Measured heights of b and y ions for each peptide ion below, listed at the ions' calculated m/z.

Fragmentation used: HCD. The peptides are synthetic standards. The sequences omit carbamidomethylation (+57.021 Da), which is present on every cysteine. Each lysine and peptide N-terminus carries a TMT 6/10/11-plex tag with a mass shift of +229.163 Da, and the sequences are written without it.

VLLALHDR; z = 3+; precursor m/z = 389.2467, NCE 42
175.119 | 54 "y1"; 214.106 | 17 "y3(2+)"; 290.146 | 21 "y2";
329.239 | 100 "b1"; 427.205 | 21 "y3"; 442.323 | 87 "b2";
540.289 | 10 "y4"; 555.407 | 30 "b3"; 611.326 | 8 "y5";
626.444 | 6 "b4"

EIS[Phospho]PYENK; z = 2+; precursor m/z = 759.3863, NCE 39
359.213 | 100 "b1"; 376.276 | 33 "y1"; 472.297 | 26 "b2";
490.319 | 36 "y2"; 619.361 | 21 "y3"; 782.425 | 10 "y4";
879.477 | 46 "y5"

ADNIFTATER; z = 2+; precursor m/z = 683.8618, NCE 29
175.119 | 79 "y1"; 301.207 | 24 "b1"; 304.162 | 6 "y2";
405.209 | 3 "y3"; 416.234 | 100 "b2"; 476.246 | 5 "y4";
530.277 | 16 "b3"; 577.294 | 10 "y5"; 643.361 | 42 "b4";
724.362 | 24 "y6"; 790.430 | 31 "b5"; 837.446 | 10 "y7";
891.477 | 24 "b6"; 951.489 | 85 "y8"; 962.514 | 27 "b7";
1063.562 | 15 "b8"; 1066.516 | 27 "y9"; 1192.605 | 46 "b9"

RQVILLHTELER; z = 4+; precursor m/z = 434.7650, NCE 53
175.119 | 100 "y1"; 193.639 | 30 "b1(2+)"; 257.669 | 91 "b2(2+)";
304.162 | 17 "y2"; 307.203 | 77 "b3(2+)"; 363.745 | 52 "b4(2+)";
386.271 | 48 "b1"; 417.246 | 26 "y3"; 420.287 | 22 "b5(2+)";
476.829 | 4 "b6(2+)"; 514.330 | 17 "b2"; 546.288 | 12 "y4";
613.398 | 30 "b3"; 647.336 | 9 "y5"; 726.482 | 20 "b4";
839.566 | 6 "b5"

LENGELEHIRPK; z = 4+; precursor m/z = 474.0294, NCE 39
237.168 | 3 "y2(2+)"; 248.176 | 1 "y4(3+)"; 293.862 | 23 "y5(3+)";
315.218 | 14 "y3(2+)"; 336.877 | 2 "y6(3+)"; 343.254 | 63 "b1";
371.760 | 39 "y4(2+)"; 374.571 | 4 "y7(3+)"; 376.276 | 10 "y1";
436.593 | 1 "y9(3+)"; 440.290 | 100 "y5(2+)"; 472.297 | 83 "b2";
473.328 | 49 "y2"; 504.811 | 91 "y6(2+)"; 561.353 | 84 "y7(2+)";
586.340 | 20 "b3"; 625.875 | 11 "y8(2+)"; 629.430 | 2 "y3";
643.361 | 43 "b4"; 654.385 | 11 "y9(2+)"; 711.407 | 2 "y10(2+)";
742.514 | 1 "y4"; 772.404 | 25 "b5"; 885.488 | 2 "b6";
1014.531 | 1 "b7"